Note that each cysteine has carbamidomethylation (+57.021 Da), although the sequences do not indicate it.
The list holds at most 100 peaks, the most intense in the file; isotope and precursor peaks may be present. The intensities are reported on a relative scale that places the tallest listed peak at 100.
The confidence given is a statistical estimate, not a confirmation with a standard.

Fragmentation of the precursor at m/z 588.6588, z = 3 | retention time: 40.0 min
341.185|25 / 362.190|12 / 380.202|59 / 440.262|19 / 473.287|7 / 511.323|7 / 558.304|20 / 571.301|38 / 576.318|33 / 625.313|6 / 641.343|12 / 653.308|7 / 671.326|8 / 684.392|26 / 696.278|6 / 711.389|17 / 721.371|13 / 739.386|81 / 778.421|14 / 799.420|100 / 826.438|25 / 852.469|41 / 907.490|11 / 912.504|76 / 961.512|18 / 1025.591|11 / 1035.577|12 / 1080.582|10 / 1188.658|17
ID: EHLPVYIIDLMVGHK
Estimated confidence: 99%
Lower-ranked matches: -
PTMs: none; Formula: C82H130N20O21S; Precursor mass error: +6.0 ppm; Bonds covered: 7 of 14; Source protein: Small ribosomal subunit protein uS19c (rps19, P56808); Species: Arabidopsis thaliana; Measured neutral mass: 1762.955 Da; Order taken from the database: E1-V5, V12-K15
Marked peaks:
362.190 → b3-H2O
440.262 → y4
558.304 → b5-H2O
571.301 → y5
576.318 → b5
684.392 → y6
711.389 → a6
721.371 → b6-H2O
739.386 → b6
799.420 → y7
852.469 → b7
912.504 → y8
1025.591 → y9
1080.582 → b9
1188.658 → y10

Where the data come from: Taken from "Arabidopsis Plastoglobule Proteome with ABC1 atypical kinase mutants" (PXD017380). Derived from Arabidopsis thaliana. The sample was digested using trypsin. The instrument was Q Exactive.